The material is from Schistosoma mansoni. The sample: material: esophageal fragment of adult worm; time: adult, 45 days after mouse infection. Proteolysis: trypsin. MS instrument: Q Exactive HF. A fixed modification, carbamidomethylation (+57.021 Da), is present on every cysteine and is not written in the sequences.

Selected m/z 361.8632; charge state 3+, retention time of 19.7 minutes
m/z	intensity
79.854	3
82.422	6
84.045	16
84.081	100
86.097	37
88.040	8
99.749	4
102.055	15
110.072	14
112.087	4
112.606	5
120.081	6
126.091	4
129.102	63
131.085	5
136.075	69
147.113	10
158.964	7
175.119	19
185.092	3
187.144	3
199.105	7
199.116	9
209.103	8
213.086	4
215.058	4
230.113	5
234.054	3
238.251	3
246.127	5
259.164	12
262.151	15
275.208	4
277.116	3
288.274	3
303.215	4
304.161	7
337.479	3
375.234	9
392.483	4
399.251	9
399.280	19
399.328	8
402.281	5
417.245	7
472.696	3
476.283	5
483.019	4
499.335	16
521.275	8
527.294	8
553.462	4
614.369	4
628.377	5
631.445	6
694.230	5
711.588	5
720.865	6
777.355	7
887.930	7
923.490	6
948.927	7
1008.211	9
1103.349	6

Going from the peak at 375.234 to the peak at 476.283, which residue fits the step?
That is a gap of 101.049, so it matches threonine (T) (residue mass 101.048).

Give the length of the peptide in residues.
Residue count: 9.

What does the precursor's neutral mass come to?
With 1.00728 as the proton mass, (m/z − 1.00728) × 3 = 1082.568 Da.

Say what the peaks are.
y1 175.119; y2 262.151; y3 375.234; y4 476.283; b4 521.275; Imm-Q-NH3 84.045; Imm-K-NH3 84.081; Imm-L/I 86.097; Imm-R-NH3 112.087; Imm-Y 136.075

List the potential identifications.
  KTQYSTISR [98%]

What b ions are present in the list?
b4.

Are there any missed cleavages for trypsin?
The sequence shows 1: after K1.

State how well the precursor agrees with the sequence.
Theoretical m/z 361.8646; mass error -3.9 ppm.

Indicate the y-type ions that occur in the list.
y1, y2, y3 and y4.